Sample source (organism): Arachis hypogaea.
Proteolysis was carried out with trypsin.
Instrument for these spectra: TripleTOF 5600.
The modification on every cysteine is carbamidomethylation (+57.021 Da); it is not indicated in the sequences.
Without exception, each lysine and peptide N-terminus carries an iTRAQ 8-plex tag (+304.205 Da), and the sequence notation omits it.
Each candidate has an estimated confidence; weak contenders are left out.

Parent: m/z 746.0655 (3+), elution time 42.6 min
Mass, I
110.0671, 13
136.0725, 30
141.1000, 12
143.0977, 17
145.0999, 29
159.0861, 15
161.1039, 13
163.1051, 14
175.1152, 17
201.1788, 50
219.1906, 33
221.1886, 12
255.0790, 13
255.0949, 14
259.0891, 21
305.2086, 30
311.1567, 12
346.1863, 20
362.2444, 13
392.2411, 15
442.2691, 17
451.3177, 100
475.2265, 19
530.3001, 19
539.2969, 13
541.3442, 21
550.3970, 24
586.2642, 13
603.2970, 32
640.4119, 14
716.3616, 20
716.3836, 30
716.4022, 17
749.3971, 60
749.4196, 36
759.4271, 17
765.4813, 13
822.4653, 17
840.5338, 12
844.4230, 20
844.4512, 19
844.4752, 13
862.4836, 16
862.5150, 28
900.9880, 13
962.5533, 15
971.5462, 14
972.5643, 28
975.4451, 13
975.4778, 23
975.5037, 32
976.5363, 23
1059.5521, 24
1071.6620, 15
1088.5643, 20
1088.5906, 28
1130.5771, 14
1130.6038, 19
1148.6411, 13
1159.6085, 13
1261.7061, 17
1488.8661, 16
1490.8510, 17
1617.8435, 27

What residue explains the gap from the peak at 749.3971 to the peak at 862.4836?
Gap: 113.0865 | Match: leucine or isoleucine (L/I) | Residue mass: 113.0841

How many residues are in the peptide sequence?
Peptide length = 17 residues.

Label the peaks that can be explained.
y3 +GNR: 346.19
y4 +E: 475.23
y5 +Q: 603.30
y6 +I: 716.36
y7 +Q: 844.42
y8 +M: 975.48
y9 +L: 1088.56
y10 +A: 1159.61
b1 +S: 392.24
b4 +LED: 749.40
b5 +I: 862.48
b6 +N: 976.54
b9 +TAL: 1261.71
y5-NH3: 586.26
b5-H2O: 844.48
b7-H2O: 1059.55
b8-H2O: 1130.60

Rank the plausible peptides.
SLEDINTALMQIQEGNR - 99%

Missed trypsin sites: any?
Count: 0.